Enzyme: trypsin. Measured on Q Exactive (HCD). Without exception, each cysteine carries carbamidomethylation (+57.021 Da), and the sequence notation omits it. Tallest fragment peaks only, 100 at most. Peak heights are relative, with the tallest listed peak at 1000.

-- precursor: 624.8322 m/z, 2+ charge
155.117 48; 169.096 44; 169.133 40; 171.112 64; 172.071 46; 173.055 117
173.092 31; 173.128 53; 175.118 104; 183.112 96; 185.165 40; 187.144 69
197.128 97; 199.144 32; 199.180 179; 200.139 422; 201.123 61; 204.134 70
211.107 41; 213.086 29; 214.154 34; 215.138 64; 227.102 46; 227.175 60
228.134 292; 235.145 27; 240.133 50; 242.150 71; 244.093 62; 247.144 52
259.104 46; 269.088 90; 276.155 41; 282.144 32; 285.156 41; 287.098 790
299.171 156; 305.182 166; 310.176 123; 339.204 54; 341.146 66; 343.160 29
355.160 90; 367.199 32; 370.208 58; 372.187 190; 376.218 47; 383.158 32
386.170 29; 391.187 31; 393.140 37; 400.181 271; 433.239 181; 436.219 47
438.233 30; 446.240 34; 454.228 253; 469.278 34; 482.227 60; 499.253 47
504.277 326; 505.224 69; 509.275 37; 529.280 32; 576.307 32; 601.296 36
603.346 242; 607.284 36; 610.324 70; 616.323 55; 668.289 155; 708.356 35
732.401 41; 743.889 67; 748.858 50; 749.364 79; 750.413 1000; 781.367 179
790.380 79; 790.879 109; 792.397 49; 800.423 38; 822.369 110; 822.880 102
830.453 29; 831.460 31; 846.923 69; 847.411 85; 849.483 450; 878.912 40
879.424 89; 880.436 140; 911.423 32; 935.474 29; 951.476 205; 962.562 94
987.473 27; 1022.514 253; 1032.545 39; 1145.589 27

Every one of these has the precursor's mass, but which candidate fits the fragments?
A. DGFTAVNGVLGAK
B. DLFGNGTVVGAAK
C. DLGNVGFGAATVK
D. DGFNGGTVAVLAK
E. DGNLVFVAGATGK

Chosen: E (DGNLVFVAGATGK). Count the b and y ions that match: 1 for A, 0 for B, 4 for C, 1 for D and 13 for E.

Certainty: almost certain
Marked peaks: 204.134 is y2 | 305.182 is y3 | 376.218 is y4 | 433.239 is y5 | 504.277 is y6 | 603.346 is y7 | 750.413 is y8 | 849.483 is y9 | 962.562 is y10 | 173.055 is b2 | 287.098 is b3 | 400.181 is b4 | 499.253 is b5 | 732.401 is y8-H2O | 367.199 is y8-NH3++ | 269.088 is b3-H2O | 383.158 is b4-NH3 | 482.227 is b5-NH3 | 259.104 is a3 | 372.187 is a4 | 616.323 is precursor-NH3++ | 171.112 is int. VA | 172.071 is int. GN | 173.092 is int. AT | 200.139 is int. NL-CO | 228.134 is int. NL | 247.144 is int. VF | 285.156 is int. GNL | 299.171 is int. VAGA